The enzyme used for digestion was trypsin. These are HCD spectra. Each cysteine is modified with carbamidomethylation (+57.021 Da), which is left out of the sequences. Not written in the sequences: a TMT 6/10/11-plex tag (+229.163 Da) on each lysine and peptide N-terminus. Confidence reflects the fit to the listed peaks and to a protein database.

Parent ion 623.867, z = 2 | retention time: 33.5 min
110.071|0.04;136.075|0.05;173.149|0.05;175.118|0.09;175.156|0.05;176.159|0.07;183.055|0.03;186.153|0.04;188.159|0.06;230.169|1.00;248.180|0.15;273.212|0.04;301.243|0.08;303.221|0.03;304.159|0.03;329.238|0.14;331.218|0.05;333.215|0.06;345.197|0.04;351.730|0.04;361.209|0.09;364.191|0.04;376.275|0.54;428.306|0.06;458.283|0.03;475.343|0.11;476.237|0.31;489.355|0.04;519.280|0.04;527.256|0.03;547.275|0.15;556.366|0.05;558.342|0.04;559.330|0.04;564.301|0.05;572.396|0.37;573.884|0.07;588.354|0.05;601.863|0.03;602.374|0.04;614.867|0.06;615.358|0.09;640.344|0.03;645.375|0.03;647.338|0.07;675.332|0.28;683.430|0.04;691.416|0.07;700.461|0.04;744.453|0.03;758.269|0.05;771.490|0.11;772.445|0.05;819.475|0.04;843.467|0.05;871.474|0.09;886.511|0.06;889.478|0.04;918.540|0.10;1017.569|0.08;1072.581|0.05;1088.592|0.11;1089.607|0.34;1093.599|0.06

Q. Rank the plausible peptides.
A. MDAQPVK
Est. probability: 0.99
Next best: none

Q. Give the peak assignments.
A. 376.28 is y1, 475.34 is y2, 572.40 is y3, 700.46 is y4, 771.49 is y5, 886.51 is y6, 361.21 is b1, 476.24 is b2, 547.28 is b3, 675.33 is b4, 683.43 is y4-NH3, 333.22 is a1, 519.28 is a3, 647.34 is a4, 230.17 is tag ion

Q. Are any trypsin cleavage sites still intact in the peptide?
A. Missed cleavages: none.

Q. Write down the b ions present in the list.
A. b1, b2, b3 and b4.